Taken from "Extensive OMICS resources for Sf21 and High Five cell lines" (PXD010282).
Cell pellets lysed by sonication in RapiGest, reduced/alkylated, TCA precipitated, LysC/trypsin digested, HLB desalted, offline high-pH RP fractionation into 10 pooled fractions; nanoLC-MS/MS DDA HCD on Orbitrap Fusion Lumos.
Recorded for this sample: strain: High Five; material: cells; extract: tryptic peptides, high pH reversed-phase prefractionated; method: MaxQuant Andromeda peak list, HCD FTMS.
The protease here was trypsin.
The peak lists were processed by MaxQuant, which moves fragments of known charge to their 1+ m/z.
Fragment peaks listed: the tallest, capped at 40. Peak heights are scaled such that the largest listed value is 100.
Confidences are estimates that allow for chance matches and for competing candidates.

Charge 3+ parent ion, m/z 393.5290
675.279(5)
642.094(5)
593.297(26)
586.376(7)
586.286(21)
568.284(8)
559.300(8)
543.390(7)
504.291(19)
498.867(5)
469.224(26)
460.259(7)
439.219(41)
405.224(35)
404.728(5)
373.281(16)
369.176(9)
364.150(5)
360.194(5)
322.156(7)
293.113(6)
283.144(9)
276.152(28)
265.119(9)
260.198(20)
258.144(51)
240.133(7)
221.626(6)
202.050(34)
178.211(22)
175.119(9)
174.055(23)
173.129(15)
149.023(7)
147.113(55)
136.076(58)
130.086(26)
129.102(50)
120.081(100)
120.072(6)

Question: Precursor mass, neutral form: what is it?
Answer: It is 1177.565 Da, since (m/z − 1.00728) × 3 gives that value.

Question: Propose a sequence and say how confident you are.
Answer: KFTTDFYEK (firm)

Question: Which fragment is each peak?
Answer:
mz,ion
147.113,y1+
276.152,y2+
439.219,y3+
586.286,y4+
593.297,b5+
129.102,y1-H2O+
130.086,y1-NH3+
258.144,y2-H2O+
568.284,y4-H2O+
360.194,b3-NH3+
460.259,b4-H2O+
265.119,YE-CO internal
293.113,YE internal
364.150,TDF internal
120.081,imm. F
136.076,imm. Y

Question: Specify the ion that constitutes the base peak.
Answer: The ion imm. F gives the peak at m/z 120.081; it corresponds to the immonium ion of phenylalanine.

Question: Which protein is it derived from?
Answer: Valacyclovir hydrolase (LOC113496861, A0A7E5VUK6, Trichoplusia ni), residues 98 to 106.

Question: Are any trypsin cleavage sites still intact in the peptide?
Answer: 1 altogether: after K1.